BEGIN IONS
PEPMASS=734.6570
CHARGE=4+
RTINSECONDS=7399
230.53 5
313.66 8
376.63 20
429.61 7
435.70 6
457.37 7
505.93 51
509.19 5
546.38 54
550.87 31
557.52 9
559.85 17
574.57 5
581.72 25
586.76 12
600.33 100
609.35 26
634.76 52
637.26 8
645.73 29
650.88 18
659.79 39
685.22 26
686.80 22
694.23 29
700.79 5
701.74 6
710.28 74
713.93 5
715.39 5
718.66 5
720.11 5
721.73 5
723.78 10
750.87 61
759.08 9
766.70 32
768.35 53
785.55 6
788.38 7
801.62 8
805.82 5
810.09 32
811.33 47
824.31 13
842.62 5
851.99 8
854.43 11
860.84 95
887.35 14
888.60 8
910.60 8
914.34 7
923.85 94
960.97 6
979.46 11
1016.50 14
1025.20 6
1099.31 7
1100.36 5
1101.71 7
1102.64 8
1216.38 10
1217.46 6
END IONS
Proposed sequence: (tmt)-LQDDSVETVTSIEQAK(tmt)VEEK(tmt), very strong
Molecular formula: C118[13C]12H218N27[15N]3O45 | Calculated mass: 2934.6006 Da | Precursor mass error: -0.6 ppm | Explained intensity: 48% | Backbone bonds with an ion: 13 of 19 | Observed mass: 2934.599 Da | Residues whose order the peaks leave open: L1-S5, T8-V9, K16-V17
Fragment annotation:
376.63: y1
581.72: y6(2+)
634.76: y3
645.73: y7(2+)
659.79: b10(2+)
694.23: b11-H2O(2+)
710.28: y8(2+)
750.87: b12-H2O(2+)
766.70: y9(2+)
788.38: b5
810.09: y10(2+)
824.31: b13(2+)
860.84: y11(2+)
923.85: b15(2+)
960.97: y13(2+)
1016.50: b7 or y14-H2O(2+)
1025.20: y14(2+)
1216.38: b18(2+)

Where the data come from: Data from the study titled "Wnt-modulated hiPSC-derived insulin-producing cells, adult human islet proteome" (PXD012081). The specimen is from Homo sapiens. Sample conditions: run type: fraction series; material: hiPSC-derived pancreatic endocrine cells and adult pancreatic islets (mixed in TMT pool); extract: basic pH reversed-phase peptide fraction. Digestion of the proteins employed trypsin. Data were collected with CID fragmentation on Orbitrap Fusion. MS2 resolution: low (0.5 m/z tolerance).